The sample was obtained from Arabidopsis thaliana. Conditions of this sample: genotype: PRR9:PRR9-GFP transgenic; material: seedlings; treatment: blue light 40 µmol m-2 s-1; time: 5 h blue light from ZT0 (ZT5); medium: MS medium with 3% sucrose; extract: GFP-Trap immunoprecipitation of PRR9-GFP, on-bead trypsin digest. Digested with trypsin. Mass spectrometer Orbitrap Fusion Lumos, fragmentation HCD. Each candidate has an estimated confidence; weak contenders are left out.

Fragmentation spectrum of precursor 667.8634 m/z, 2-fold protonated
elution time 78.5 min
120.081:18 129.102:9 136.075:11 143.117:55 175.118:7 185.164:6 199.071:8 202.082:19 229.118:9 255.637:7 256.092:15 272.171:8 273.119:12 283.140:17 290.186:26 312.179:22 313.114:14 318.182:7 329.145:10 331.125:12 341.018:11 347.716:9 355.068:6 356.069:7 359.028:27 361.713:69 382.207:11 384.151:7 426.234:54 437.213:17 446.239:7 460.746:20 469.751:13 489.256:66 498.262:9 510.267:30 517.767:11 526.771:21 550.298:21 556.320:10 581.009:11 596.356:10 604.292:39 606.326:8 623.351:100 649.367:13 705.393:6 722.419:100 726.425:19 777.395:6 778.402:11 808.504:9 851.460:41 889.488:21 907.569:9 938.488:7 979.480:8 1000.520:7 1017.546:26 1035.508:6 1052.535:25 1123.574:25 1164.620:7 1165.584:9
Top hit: (cam)-IFQYGLGGGIPR 70%; alternatively none of these 30%
Fragment annotation:
120.081:18[imm. F] 129.102:9[n/a] 136.075:11[imm. Y] 143.117:55[a1] 175.118:7[y1] 185.164:6[n/a] 199.071:8[n/a] 202.082:19[n/a] 229.118:9[n/a] 255.637:7[n/a] 256.092:15[n/a] 272.171:8[y2] 273.119:12[n/a] 283.140:17[n/a] 290.186:26[a2] 312.179:22[n/a] 313.114:14[n/a] 318.182:7[b2] 329.145:10[n/a] 331.125:12[n/a] 341.018:11[n/a] 347.716:9[n/a] 355.068:6[n/a] 356.069:7[n/a] 359.028:27[n/a] 361.713:69[n/a] 382.207:11[n/a] 384.151:7[n/a] 426.234:54[n/a] 437.213:17[n/a] 446.239:7[b3] 460.746:20[n/a] 469.751:13[n/a] 489.256:66[n/a] 498.262:9[n/a] 510.267:30[n/a] 517.767:11[n/a] 526.771:21[n/a] 550.298:21[n/a] 556.320:10[y6] 581.009:11[n/a] 596.356:10[n/a] 604.292:39[n/a] 606.326:8[n/a] 623.351:100[n/a] 649.367:13[n/a] 705.393:6[n/a] 722.419:100[n/a] 726.425:19[y8] 777.395:6[n/a] 778.402:11[n/a] 808.504:9[n/a] 851.460:41[n/a] 889.488:21[y9] 907.569:9[n/a] 938.488:7[n/a] 979.480:8[n/a] 1000.520:7[y10-NH3] 1017.546:26[y10] 1035.508:6[n/a] 1052.535:25[n/a] 1123.574:25[n/a] 1164.620:7[y11] 1165.584:9[n/a]